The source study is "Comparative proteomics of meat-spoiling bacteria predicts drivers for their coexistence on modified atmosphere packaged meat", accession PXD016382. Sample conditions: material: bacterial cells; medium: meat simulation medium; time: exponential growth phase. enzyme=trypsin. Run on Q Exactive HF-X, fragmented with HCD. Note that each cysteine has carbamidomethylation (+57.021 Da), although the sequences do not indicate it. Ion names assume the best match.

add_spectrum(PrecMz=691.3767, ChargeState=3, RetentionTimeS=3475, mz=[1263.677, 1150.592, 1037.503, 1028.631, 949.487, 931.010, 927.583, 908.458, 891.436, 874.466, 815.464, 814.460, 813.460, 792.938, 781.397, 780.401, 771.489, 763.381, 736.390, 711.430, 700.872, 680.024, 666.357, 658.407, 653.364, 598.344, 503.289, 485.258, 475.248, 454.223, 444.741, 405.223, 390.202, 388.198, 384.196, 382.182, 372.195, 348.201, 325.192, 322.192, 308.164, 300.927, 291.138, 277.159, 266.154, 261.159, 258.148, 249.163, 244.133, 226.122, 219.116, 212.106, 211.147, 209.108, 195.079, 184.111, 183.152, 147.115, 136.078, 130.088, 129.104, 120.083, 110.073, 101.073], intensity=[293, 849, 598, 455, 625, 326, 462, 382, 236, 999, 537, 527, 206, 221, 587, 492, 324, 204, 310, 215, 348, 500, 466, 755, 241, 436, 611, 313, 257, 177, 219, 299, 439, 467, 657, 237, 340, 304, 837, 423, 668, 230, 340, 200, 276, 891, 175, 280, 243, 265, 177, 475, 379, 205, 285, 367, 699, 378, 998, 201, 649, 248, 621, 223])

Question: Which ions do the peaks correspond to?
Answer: y1 +K (147.115); y2 +N (261.159); y3 +E (390.202); y4 +L (503.289); y5 +Y (666.357); y6 +N (780.401); y7 +Q (908.458); y8 +E (1037.503); y9 +L (1150.592); y10 +I (1263.677); y11 2+ +H (700.872); y12 2+ +A (736.390); y13 2+ +L (792.938); y14 2+ +Y (874.466); y15 2+ +I (931.010); y16 3+ +P (653.364); b2 +NP (212.106); b3 +I (325.192); b7 2+ (405.223); y1-H2O (129.104); y1-NH3 (130.088); y2-NH3 (244.133); y3-H2O (372.195); y6-NH3 (763.381); y7-NH3 (891.436); b2-NH3 (195.079); b3-NH3 (308.164); a2 (184.111); int PI-CO (183.152); int AH (209.108); int PI (211.147); int IY-CO (249.163); int IY (277.159); int LAH (322.192); int YLAH (485.258); Q immonium (101.073); H immonium (110.073); Y immonium (136.078)

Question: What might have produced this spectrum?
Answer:
  NPIYLAHILEQNYLENK 99%